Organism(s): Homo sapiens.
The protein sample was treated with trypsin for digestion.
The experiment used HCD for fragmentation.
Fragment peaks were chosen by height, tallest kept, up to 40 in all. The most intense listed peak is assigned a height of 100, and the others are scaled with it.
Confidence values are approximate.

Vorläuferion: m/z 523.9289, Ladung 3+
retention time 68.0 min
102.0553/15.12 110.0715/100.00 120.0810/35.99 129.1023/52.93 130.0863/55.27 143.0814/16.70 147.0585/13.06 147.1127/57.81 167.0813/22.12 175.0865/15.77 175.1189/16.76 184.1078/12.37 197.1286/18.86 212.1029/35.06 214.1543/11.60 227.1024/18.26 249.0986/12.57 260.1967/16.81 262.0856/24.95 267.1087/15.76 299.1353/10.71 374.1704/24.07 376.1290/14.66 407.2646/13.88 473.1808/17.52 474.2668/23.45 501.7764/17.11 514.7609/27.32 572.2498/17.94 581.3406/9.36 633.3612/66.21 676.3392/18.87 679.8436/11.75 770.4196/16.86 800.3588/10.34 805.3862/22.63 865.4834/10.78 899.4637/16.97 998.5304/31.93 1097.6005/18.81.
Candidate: (+43.01)-PNSMVVEHPEFLK [99%]
Mods: carbamylation on the N-terminus
Elemental formula: C70H108N18O21S
Calculated mass: 1568.7657 Da
Precursor error: -0.5 ppm
Intensity explained: 63%
Protein: Gelsolin (GSN, P06396)
Species: Homo sapiens
Observed mass: 1568.765 Da
Residues whose order the peaks leave open: P1-M4, P9-E10
Peaks accounted for: 102.0553: imm E | 110.0715: imm H | 120.0810: imm F | 129.1023: y1-H2O | 130.0863: y1-NH3 | 147.1127: y1 | 227.1024: PE internal | 249.0986: EH-H2O internal | 260.1967: y2 | 267.1087: EH internal | 374.1704: PEF internal | 407.2646: y3 | 473.1808: b4 | 572.2498: b5 | 633.3612: y5 | 770.4196: y6 | 800.3588: b7 | 899.4637: y7 | 998.5304: y8 | 1097.6005: y9